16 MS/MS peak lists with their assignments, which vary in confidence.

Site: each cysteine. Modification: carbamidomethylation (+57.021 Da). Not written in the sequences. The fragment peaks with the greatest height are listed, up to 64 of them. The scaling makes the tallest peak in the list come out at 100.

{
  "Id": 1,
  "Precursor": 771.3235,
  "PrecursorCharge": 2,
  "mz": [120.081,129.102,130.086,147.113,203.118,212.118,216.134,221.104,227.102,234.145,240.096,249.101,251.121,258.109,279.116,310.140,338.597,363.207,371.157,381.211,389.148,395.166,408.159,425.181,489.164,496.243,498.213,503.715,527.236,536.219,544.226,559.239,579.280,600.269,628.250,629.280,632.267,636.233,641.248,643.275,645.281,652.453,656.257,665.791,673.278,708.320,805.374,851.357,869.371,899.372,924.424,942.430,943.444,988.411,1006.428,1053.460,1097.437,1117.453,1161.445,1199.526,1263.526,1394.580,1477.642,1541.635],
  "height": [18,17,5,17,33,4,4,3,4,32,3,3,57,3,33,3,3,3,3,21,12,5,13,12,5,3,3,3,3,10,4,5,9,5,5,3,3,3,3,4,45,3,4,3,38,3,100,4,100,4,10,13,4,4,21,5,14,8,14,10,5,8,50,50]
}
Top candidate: FMEQHPEM(+15.99)DFSK [99%]
Bonds covered: 10 of 11
Assigned peaks: 120.081 is imm(F), 129.102 is y1-H2O, 130.086 is y1-NH3, 147.113 is y1, 216.134 is y2-H2O, 227.102 is internal PE, 234.145 is y2, 240.096 is internal EQ-H2O, 251.121 is a2, 258.109 is internal EQ, 279.116 is b2, 363.207 is y3-H2O, 381.211 is y3, 389.148 is internal MEQ, 395.166 is internal EQH, 408.159 is b3, 489.164 is internal PEM(+15.99)D, 496.243 is y4, 503.715 is y8^2, 536.219 is b4, 559.239 is y9-NH3^2, 579.280 is y5-CH4SO, 600.269 is y10-CH4SO^2, 632.267 is y10^2, 636.233 is internal PEM(+15.99)DF, 643.275 is y5, 645.281 is a5, 656.257 is b5-NH3, 673.278 is b5, 708.320 is y6-CH4SO, 805.374 is y7-CH4SO, 851.357 is y7-H2O, 869.371 is y7, 899.372 is b7, 942.430 is y8-CH4SO, 988.411 is y8-H2O, 1006.428 is y8, 1097.437 is b9-CH4SO, 1117.453 is y9-NH3, 1161.445 is b9, 1199.526 is y10-CH4SO, 1263.526 is y10, 1394.580 is y11, 1541.635 is precursor

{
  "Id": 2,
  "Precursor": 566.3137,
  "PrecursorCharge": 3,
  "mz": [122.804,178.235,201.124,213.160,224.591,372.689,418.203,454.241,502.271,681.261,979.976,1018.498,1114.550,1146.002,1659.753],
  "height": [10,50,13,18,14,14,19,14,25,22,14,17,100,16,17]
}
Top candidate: VLVTGLPPSGSWQDLK [60%]
Assigned peaks: 213.160 is b2, 1114.550 is y10

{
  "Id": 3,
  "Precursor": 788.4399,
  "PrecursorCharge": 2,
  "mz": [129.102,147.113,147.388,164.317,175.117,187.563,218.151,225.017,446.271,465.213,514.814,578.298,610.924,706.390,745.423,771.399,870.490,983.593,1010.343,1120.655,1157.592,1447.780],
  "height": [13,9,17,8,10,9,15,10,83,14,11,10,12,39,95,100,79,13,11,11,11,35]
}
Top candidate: KPTEHLPILEEAAK [90%]
Bonds covered: 6 of 13
Assigned peaks: 129.102 is y1-H2O, 147.113 is y1, 218.151 is y2, 465.213 is internal PTEH, 578.298 is internal PTEHL, 706.390 is b6, 870.490 is y8, 983.593 is y9, 1120.655 is y10, 1447.780 is y13

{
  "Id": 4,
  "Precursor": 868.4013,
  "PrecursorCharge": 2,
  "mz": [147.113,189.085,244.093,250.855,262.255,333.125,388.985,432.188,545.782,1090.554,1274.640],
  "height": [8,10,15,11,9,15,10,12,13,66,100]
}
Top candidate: MSNEPSPGYNIEQAAK [90%]
Bonds covered: 4 of 15
Assigned peaks: 147.113 is y1, 244.093 is internal NE, 333.125 is b3, 432.188 is internal PGYN, 545.782 is y10^2, 1090.554 is y10, 1274.640 is y12

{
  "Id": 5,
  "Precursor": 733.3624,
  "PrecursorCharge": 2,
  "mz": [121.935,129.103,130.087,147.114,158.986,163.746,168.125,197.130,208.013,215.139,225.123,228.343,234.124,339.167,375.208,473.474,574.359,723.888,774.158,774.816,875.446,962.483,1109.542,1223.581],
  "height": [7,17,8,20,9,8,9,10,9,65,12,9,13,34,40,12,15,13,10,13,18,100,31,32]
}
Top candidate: EINFSEGDGKLEK [99%]
Bonds covered: 6 of 12
Assigned peaks: 129.103 is y1-H2O, 130.087 is y1-NH3, 147.114 is y1, 215.139 is a2, 225.123 is b2-H2O, 339.167 is b3-H2O, 574.359 is y5, 875.446 is y8, 962.483 is y9, 1109.542 is y10, 1223.581 is y11

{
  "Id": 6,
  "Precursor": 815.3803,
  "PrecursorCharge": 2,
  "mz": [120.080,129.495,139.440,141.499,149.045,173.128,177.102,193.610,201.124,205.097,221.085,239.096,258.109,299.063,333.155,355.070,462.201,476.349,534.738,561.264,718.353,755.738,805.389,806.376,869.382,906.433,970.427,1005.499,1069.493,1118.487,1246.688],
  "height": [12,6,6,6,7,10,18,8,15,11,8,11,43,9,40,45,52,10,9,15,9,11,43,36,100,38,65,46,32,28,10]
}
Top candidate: GFQEVVTPNM(+15.99)YNSK [90%]
Bonds covered: 6 of 13
Assigned peaks: 120.080 is imm(F), 173.128 is internal VT-CO, 177.102 is a2, 201.124 is internal VT, 205.097 is b2, 258.109 is internal QE, 333.155 is b3, 462.201 is b4, 561.264 is b5, 806.376 is precursor-H2O^2, 869.382 is y7, 906.433 is y8-CH4SO, 970.427 is y8, 1005.499 is y9-CH4SO, 1069.493 is y9

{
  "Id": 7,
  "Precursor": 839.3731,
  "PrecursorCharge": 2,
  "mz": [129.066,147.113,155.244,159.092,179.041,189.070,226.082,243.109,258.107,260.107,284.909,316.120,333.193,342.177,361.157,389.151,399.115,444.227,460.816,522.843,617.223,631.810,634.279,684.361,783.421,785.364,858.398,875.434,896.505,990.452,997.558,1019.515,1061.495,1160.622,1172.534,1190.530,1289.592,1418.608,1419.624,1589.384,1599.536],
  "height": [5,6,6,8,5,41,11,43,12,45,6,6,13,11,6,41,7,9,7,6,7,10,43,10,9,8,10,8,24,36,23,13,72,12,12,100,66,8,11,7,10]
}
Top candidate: MGAEVEADQLGDEWK [99%]
Bonds covered: 10 of 14
Assigned peaks: 129.066 is internal GA, 147.113 is y1, 159.092 is imm(W), 189.070 is b2, 258.107 is internal GAE, 260.107 is b3, 333.193 is y2, 361.157 is a4, 389.151 is b4, 444.227 is y3-H2O, 634.279 is y5, 858.398 is y7-NH3, 875.434 is y7, 990.452 is y8, 1061.495 is y9, 1172.534 is y10-H2O, 1190.530 is y10, 1289.592 is y11

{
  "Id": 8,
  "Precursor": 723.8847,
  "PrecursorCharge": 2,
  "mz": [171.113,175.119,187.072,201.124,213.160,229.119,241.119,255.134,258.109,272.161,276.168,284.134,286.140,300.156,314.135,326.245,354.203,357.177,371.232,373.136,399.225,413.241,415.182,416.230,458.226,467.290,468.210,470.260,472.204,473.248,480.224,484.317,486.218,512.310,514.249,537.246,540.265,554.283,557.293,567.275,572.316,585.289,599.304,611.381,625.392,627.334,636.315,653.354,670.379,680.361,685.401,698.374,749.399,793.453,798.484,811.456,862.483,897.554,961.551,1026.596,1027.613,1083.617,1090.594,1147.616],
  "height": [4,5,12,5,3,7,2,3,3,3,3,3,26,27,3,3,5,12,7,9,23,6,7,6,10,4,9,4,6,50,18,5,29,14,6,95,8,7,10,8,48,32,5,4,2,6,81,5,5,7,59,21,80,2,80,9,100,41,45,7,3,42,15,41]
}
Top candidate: ADIGEVLLVGGM(+15.99)TR [99%]
Bonds covered: 11 of 13
Assigned peaks: 171.113 is internal IG, 175.119 is y1, 187.072 is b2, 201.124 is internal DI-CO, 213.160 is internal VL, 229.119 is internal DI, 272.161 is a3, 276.168 is y2, 286.140 is internal DIG, 300.156 is b3, 326.245 is internal VLL, 357.177 is b4, 399.225 is internal IGEV, 415.182 is internal DIGE, 458.226 is a5, 468.210 is b5-H2O, 473.248 is y5-CH4SO, 480.224 is y4, 486.218 is b5, 537.246 is y5, 557.293 is a6, 567.275 is b6-H2O, 572.316 is y6-CH4SO, 585.289 is b6, 636.315 is y6, 670.379 is a7, 680.361 is b7-H2O, 685.401 is y7-CH4SO, 698.374 is b7, 749.399 is y7, 793.453 is b8-H2O, 798.484 is y8-CH4SO, 811.456 is b8, 862.483 is y8, 897.554 is y9-CH4SO, 961.551 is y9, 1026.596 is y10-CH4SO, 1083.617 is y11-CH4SO, 1090.594 is y10, 1147.616 is y11

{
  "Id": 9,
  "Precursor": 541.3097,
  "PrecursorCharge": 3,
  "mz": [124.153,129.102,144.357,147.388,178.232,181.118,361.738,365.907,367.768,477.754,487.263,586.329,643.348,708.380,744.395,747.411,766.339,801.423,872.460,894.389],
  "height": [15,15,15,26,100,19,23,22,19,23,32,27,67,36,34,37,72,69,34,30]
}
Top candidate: KPRPASIAGTGVNTPR [90%]
Bonds covered: 7 of 15
Assigned peaks: 487.263 is y4, 586.329 is y5, 643.348 is y6, 744.395 is y7, 747.411 is y15^2, 801.423 is y8, 872.460 is y9

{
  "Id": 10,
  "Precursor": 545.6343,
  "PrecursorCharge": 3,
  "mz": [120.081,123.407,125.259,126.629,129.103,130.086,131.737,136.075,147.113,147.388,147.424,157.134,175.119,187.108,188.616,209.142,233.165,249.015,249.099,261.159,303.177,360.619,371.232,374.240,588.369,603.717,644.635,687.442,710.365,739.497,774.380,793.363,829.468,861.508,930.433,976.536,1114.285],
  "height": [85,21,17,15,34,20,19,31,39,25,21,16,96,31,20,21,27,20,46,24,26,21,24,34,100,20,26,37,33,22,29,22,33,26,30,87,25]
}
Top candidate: GRLNFADSSVTLGGIK [90%]
Bonds covered: 6 of 15
Assigned peaks: 120.081 is imm(F), 129.103 is y1-H2O, 130.086 is y1-NH3, 147.113 is y1, 371.232 is internal VTLG, 374.240 is y4, 588.369 is y6, 687.442 is y7, 774.380 is b7, 861.508 is y9, 930.433 is b9-H2O, 976.536 is y10

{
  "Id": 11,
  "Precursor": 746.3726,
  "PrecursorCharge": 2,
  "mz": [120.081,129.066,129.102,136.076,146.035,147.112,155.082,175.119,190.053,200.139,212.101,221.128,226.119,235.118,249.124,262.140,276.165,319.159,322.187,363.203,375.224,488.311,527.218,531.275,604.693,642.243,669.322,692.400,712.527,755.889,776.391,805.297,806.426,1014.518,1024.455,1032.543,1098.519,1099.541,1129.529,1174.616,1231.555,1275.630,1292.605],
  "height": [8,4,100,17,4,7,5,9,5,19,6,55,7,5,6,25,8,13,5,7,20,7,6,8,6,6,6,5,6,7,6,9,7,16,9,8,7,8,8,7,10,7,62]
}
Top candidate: AKYDTDFYILDK [99%]
Bonds covered: 7 of 11
Assigned peaks: 120.081 is imm(F), 129.102 is y1-H2O, 136.076 is imm(Y), 147.112 is y1, 200.139 is b2, 262.140 is y2, 363.203 is b3, 375.224 is y3, 488.311 is y4, 527.218 is internal TDFY, 1014.518 is y8, 1292.605 is y10

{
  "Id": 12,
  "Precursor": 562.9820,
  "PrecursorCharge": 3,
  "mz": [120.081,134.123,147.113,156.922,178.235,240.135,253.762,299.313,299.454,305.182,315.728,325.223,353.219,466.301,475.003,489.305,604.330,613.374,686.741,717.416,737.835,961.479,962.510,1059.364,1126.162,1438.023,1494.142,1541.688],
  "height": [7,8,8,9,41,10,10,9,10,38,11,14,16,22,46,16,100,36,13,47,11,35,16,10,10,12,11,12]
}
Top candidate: APAIIFIDELDAIGTK [99%]
Bonds covered: 10 of 15
Assigned peaks: 120.081 is imm(F), 147.113 is y1, 240.135 is b3, 305.182 is y3, 325.223 is a4, 353.219 is b4, 466.301 is b5, 489.305 is y5, 604.330 is y6, 613.374 is b6, 717.416 is y7, 961.479 is y9

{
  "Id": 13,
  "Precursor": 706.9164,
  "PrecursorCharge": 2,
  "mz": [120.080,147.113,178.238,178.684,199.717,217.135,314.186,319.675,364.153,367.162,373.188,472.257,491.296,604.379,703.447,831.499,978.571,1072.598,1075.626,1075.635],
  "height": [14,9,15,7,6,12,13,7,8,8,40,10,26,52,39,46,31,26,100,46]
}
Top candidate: (-17.03)-QILPFQVLSTRK [99%]
Bonds covered: 7 of 11
Assigned peaks: 120.080 is imm(F), 147.113 is y1, 373.188 is internal PFQ, 472.257 is internal PFQV, 491.296 is y4, 604.379 is y5, 703.447 is y6, 831.499 is y7, 978.571 is y8, 1075.626 is y9

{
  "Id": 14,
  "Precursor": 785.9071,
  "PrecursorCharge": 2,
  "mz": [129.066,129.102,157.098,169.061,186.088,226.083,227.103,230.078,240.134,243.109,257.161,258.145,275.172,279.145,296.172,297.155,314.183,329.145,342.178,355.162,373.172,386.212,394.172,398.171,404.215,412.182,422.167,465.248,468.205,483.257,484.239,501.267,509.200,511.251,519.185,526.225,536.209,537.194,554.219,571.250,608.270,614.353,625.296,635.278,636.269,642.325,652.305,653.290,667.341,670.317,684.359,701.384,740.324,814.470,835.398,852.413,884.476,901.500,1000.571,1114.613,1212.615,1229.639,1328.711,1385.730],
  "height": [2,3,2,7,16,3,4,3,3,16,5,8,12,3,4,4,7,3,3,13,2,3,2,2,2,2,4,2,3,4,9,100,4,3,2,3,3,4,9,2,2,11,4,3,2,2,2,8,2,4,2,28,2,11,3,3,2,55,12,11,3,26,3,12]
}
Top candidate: GQGVDNVSISLPEQK [99%]
Bonds covered: 12 of 14
Assigned peaks: 129.102 is y1-H2O, 157.098 is internal GV, 169.061 is b2-NH3, 186.088 is b2, 226.083 is b3-NH3, 227.103 is internal PE, 230.078 is internal DN, 243.109 is b3, 257.161 is y2-H2O, 258.145 is y2-NH3, 275.172 is y2, 314.183 is a4, 329.145 is internal VDN, 342.178 is b4, 355.162 is internal PEQ, 404.215 is y3, 483.257 is y4-H2O, 484.239 is y4-NH3, 501.267 is y4, 554.219 is b6-NH3, 571.250 is b6, 614.353 is y5, 642.325 is a7, 652.305 is b7-H2O, 653.290 is b7-NH3, 670.317 is b7, 684.359 is y6-NH3, 701.384 is y6, 740.324 is b8-NH3, 814.470 is y7, 884.476 is y8-NH3, 901.500 is y8, 1000.571 is y9, 1114.613 is y10, 1212.615 is y11-NH3, 1229.639 is y11, 1328.711 is y12, 1385.730 is y13

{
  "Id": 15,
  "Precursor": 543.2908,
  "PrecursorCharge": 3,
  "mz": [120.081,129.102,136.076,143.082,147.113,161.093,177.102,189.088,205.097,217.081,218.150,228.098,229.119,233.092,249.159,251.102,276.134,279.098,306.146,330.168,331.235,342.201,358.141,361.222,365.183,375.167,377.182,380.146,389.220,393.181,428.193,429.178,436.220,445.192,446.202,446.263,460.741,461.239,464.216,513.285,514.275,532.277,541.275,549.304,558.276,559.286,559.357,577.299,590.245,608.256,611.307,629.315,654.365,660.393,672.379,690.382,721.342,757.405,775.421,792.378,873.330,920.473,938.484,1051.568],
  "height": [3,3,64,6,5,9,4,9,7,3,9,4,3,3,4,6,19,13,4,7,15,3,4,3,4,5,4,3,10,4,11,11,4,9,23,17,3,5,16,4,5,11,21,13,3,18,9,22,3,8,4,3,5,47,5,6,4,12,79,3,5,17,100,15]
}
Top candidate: STGFALIYDTLDLAK [99%]
Bonds covered: 11 of 14
Assigned peaks: 120.081 is imm(F), 129.102 is y1-H2O, 136.076 is imm(Y), 147.113 is y1, 161.093 is a2, 177.102 is internal GF-CO, 189.088 is b2, 205.097 is internal GF, 217.081 is internal DT, 218.150 is y2, 228.098 is b3-H2O, 229.119 is internal LD, 251.102 is internal YD-CO, 276.134 is internal GFA, 279.098 is internal YD, 306.146 is internal TGF, 330.168 is internal DTL, 331.235 is y3, 342.201 is internal LDL, 365.183 is a4, 375.167 is b4-H2O, 377.182 is internal TGFA, 380.146 is internal YDT, 389.220 is internal GFAL, 393.181 is b4, 436.220 is a5, 445.192 is internal DTLD, 446.202 is b5-H2O, 446.263 is y4, 460.741 is y8-H2O^2, 464.216 is b5, 549.304 is a6, 559.286 is b6-H2O, 577.299 is b6, 660.393 is y6, 672.379 is b7-H2O, 690.382 is b7, 757.405 is y7-H2O, 775.421 is y7, 920.473 is y8-H2O, 938.484 is y8, 1051.568 is y9

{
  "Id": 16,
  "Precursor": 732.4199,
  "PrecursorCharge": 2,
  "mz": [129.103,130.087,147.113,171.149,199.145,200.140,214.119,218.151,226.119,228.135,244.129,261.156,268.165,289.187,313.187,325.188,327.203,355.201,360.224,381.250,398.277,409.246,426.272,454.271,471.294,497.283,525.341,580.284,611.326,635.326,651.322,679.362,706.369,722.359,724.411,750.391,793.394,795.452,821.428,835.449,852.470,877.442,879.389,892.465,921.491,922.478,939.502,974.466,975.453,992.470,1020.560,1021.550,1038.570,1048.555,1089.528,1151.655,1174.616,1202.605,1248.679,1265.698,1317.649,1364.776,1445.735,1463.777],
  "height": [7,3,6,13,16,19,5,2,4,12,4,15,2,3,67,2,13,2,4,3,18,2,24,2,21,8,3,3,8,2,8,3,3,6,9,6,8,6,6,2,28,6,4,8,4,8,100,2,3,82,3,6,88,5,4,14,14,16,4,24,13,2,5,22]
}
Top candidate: VVNIVSGALNHAAAK [99%]
Bonds covered: 14 of 14
Assigned peaks: 129.103 is y1-H2O, 130.087 is y1-NH3, 147.113 is y1, 171.149 is a2, 199.145 is b2, 200.140 is y2-H2O, 214.119 is internal VN, 218.151 is y2, 226.119 is internal VSG-H2O, 228.135 is internal NI, 244.129 is internal VSG, 289.187 is y3, 313.187 is b3, 327.203 is internal VNI, 360.224 is y4, 398.277 is a4, 409.246 is b4-NH3, 426.272 is b4, 497.283 is y5, 525.341 is b5, 611.326 is y6, 724.411 is y7, 795.452 is y8, 835.449 is y9-NH3, 852.470 is y9, 921.491 is y10-H2O, 922.478 is y10-NH3, 939.502 is y10, 1020.560 is y11-H2O, 1021.550 is y11-NH3, 1038.570 is y11, 1151.655 is y12, 1248.679 is y13-NH3, 1265.698 is y13, 1364.776 is y14

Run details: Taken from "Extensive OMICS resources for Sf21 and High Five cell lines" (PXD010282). The study covers Spodoptera frugiperda and Trichoplusia ni. Enzymatic digestion was performed using trypsin. These are deconvoluted peaks, so an ion of higher charge, the precursor included, can appear at its 1+ m/z.